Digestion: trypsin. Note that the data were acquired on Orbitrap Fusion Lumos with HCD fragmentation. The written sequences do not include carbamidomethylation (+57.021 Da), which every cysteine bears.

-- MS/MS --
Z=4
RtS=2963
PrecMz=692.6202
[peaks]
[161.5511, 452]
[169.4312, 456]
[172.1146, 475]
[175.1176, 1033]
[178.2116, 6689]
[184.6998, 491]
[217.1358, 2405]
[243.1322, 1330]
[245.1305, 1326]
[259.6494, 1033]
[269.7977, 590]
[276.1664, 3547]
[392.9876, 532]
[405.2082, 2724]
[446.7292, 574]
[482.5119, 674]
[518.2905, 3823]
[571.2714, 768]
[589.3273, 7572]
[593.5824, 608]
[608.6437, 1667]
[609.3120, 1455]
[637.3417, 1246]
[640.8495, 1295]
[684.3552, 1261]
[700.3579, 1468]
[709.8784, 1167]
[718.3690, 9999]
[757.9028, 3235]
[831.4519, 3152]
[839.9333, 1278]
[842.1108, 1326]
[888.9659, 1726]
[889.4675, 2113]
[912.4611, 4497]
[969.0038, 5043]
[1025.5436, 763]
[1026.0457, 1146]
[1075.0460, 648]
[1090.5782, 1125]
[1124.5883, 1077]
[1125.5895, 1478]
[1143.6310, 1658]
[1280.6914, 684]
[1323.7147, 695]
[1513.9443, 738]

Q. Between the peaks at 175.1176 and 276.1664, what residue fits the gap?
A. The peaks are 101.0488 apart, matching threonine (T) with residue mass 101.0477.

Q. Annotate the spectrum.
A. 175.1176 y1, 217.1358 a2, 243.1322 int(IE), 245.1305 b2, 259.6494 y4^2, 276.1664 y2, 405.2082 y3, 446.7292 b8^2, 518.2905 y4, 571.2714 int(PHHGAA), 589.3273 y5, 608.6437 b17^3, 640.8495 y12^2, 700.3579 y6-H2O, 718.3690 y6, 757.9028 y14^2, 831.4519 y7, 888.9659 y16^2, 889.4675 y16^2 iso1, 912.4611 b17^2, 969.0038 b18^2, 1025.5436 b19^2, 1026.0457 b19^2 iso1, 1075.0460 y20^2, 1090.5782 b10, 1124.5883 y21^2, 1125.5895 b21^2, 1143.6310 y11, 1280.6914 y12

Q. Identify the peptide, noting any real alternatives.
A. MIFKVGDTVVYPHHGAALIEAIETR (99%)

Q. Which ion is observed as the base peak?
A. Identity of m/z 718.3690: y6 - the last 6 residues (EAIETR), charge 1+.

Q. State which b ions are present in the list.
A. b2, b8, b10, b17, b18, b19 and b21.

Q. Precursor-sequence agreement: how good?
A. Theory gives m/z 692.6205; the error is then -0.4 ppm.

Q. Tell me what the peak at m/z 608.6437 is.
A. m/z: 608.6437 | Ion: b17^3 | Description: the first 17 residues (MIFKVGDTVVYPHHGAA), charge 3+